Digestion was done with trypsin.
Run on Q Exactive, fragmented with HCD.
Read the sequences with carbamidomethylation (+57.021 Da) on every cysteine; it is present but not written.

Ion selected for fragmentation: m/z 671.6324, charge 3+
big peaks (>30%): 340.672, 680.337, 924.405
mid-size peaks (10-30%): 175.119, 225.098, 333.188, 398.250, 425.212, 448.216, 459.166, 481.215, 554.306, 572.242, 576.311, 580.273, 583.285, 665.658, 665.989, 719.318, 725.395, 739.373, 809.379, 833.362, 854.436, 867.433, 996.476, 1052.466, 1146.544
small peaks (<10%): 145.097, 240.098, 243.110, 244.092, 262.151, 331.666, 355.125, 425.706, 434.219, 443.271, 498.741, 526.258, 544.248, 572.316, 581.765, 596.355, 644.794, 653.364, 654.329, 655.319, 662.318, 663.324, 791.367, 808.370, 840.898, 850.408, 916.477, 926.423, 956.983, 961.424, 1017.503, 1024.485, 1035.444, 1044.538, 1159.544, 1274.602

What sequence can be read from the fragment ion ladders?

Precursor neutral mass is 2011.875 Da (m/z 671.6324, charge state 3+).

y series (read from the C-terminus; start 19.018, water plus a proton):
y1 175.119: +156.101 = R
y2 262.151: +87.032 = S
y3 425.212: +163.061 = Y
y4 526.258: +101.046 = T
y5 583.285: +57.027 = G
y6 680.337: +97.052 = P
y7 809.379: +129.042 = E
y8 924.405: +115.026 = D
y9 1052.466: +128.061 = Q
Subtracting the last y ion from MH+: 960.42 = an open gap

The b ions, taken from the N-terminus, build up from a proton (1.007):
b2 225.098: +224.091 = tentatively H + S, order unknown
b4 459.166: +234.068 = tentatively M(+15.99) + S, order unknown
b6 719.318: +260.152 = tentatively F + L/I, order unknown
b7 833.362: +114.044 = N
b8 961.424: +128.062 = Q

The steps fix [224.091 Da][234.068 Da][260.152 Da]NQQDEPGTYSR, where a mass stands for residues that they leave open.

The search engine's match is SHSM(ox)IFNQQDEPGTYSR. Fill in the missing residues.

224.091 = SH (calculated 224.091)
234.068 = SM(ox) (calculated 234.067)
260.152 = IF (calculated 260.152)
Peptide mass: 2011.869 Da (calculated).

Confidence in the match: confident
Fragment matches: 175.119 (y1+); 225.098 (b2+); 243.110 (internal NQ); 244.092 (internal QD); 262.151 (y2+); 331.666 (y6-H2O++); 340.672 (y6++); 425.212 (y3+); 459.166 (b4+); 481.215 (b8++); 526.258 (y4+); 581.765 (y10-H2O++); 583.285 (y5+); 655.319 (b6-CH4SO+); 680.337 (y6+); 719.318 (b6+); 791.367 (y7-H2O+); 809.379 (y7+); 833.362 (b7+); 924.405 (y8+); 961.424 (b8+); 1035.444 (y9-NH3+); 1052.466 (y9+)